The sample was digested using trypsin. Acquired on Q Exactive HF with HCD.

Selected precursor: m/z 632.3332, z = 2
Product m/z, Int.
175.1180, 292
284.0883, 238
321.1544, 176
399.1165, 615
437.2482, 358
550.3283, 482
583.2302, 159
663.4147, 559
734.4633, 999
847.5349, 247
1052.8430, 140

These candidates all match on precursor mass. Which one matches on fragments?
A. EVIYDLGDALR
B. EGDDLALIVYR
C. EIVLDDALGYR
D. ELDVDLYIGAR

The answer is B.

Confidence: near certain
Labelled peaks:
175.1180,y1
284.0883,b3-H2O
321.1544,y2-NH3
399.1165,b4-H2O
437.2482,y3
550.3283,y4
583.2302,b6-H2O
663.4147,y5
847.5349,y7